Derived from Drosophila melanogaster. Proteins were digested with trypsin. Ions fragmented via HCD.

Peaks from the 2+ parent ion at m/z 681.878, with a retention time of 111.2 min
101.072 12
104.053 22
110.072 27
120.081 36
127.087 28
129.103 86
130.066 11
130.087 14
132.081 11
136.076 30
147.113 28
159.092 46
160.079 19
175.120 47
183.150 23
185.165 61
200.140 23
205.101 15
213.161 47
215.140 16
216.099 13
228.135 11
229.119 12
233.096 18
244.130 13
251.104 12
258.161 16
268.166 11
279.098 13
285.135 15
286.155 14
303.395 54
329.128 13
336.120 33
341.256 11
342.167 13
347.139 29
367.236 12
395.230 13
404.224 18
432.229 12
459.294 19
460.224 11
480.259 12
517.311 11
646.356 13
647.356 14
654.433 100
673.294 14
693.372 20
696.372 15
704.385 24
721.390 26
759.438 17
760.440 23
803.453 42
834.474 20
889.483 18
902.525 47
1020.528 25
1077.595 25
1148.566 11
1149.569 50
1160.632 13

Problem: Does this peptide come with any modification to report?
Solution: No, there is none to report.

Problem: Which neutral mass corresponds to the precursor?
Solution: (m/z − 1.00728) × 2 = 1361.741 Da.

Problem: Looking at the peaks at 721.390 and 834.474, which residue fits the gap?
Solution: A gap of 113.084 fits leucine or isoleucine (L/I), residue mass 113.084.

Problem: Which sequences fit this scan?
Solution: {"VWDKIFDVNVK": "very strong, 99%"}

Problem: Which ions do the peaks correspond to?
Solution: 147.113 = y1, 459.294 = y4, 721.390 = y6, 834.474 = y7, 1077.595 = y9, 286.155 = b2, 129.103 = y1-H2O, 130.087 = y1-NH3, 258.161 = a2, 120.081 = F immonium, 159.092 = W immonium
Likely co-fragmented peptide: IVEMELELGTAR/2 at m/z 680.86, with 175.120 = y1, 213.161 = b2, 404.224 = y4, 517.311 = y5, 646.356 = y6, 759.438 = y7, 1148.566 = y10